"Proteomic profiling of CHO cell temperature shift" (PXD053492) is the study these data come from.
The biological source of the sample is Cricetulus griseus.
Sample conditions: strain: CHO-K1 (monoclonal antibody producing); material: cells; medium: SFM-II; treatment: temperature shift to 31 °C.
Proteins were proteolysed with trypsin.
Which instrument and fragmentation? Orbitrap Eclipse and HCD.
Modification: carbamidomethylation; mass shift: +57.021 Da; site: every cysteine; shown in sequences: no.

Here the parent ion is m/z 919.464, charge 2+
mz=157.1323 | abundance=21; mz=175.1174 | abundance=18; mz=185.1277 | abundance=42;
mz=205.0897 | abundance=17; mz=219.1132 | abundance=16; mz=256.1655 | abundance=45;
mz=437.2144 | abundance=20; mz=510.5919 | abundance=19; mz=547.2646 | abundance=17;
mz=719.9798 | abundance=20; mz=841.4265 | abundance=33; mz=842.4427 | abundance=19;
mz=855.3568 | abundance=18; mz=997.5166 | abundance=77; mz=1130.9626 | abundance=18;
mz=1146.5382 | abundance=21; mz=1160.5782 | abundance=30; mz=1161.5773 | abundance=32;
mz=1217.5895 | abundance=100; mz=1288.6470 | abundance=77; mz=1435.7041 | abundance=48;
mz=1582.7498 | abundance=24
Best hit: ALAFFAGYGVTLSMAYR
ID confidence: secure, 99%
Chemical formula: C87H128N20O22S | Monoisotopic mass: 1836.9233 Da | Bond coverage: 9 of 16 | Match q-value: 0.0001 | Neutral mass: 1836.913 Da
Matched peaks:
157.13 a2
175.12 y1
185.13 b2
219.11 int. AF
256.17 b3
841.43 b8
997.52 b10
1160.58 y10
1161.58 y10+i
1217.59 y11
1288.65 y12
1435.70 y13
1582.75 y14